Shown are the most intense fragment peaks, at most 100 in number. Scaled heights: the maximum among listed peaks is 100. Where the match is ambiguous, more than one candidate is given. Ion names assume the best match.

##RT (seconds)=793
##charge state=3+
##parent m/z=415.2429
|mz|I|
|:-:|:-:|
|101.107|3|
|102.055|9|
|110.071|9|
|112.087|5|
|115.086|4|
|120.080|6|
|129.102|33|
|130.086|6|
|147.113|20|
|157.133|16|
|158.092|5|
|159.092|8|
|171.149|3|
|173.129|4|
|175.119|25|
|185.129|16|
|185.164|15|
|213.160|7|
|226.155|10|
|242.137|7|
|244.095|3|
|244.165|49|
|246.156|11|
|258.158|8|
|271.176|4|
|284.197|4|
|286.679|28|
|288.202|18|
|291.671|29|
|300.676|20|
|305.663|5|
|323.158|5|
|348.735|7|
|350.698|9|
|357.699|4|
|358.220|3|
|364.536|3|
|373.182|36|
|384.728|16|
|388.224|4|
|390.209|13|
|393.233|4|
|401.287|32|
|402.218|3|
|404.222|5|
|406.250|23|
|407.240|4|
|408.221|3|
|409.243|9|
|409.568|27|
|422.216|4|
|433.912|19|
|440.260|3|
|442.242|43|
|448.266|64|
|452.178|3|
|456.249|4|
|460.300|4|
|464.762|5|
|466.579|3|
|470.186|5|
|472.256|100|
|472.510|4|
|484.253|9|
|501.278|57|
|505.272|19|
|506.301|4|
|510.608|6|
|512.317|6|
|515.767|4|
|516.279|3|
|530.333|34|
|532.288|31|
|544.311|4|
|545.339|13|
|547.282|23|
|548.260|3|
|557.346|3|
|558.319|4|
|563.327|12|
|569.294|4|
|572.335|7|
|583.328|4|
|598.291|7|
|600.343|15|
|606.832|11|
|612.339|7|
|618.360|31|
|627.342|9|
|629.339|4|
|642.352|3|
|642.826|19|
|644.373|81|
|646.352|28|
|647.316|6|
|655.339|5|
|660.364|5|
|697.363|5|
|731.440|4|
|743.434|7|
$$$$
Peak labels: 101.11: imm(K) | 102.06: imm(E) | 112.09: imm(R-NH3) | 158.09: y1-NH3+ | 175.12: y1+ | 242.14: b4-H2O++ | 258.16: b2+ | 271.18: y2-NH3+ | 288.20: y2+ | 291.67: b5-H2O++ | 300.68: b5++ | 357.70: b6++ | 373.18: b3+ | 401.29: y3+ | 409.24: parent-H2O+++ | 409.57: parent-NH3+++ | 422.22: b7++ | 484.25: b4-NH3+ | 501.28: b4+ | 512.32: y4-H2O+ | 530.33: y4+ | 544.31: y9++ | 583.33: b5-NH3+ | 600.34: b5+ | 627.34: y5-NH3+ | 644.37: y5+ | 697.36: b6-NH3+ | 743.43: y6+
Proposed peptide: RTDKVNELLR
Confidence: firm, 99%
Mods: none; Calculated mass: 1242.7044 Da; Precursor error: +2.0 ppm; Intensity explained: 35%; Cleavages seen: 9 of 9; Protein's organism: Akkermansia muciniphila; Precursor neutral mass: 1242.707 Da; Order taken from the database: none
Further peaks fit a co-eluting peptide: VIITTAGR (2+, m/z 415.76): 213.16: b2+ | 404.22: y4+ | 505.27: y5+ | 618.36: y6+ | 731.44: y7+

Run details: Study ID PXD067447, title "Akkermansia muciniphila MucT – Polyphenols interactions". The biological material was derived from Akkermansia muciniphila ATCC BAA-835. Conditions of this sample: strain: MucT (ATCC BAA-835); material: cells; medium: basal medium; treatment: vehicle control; time: 12 h. Protease: trypsin. Setup: Orbitrap Exploris 480, HCD.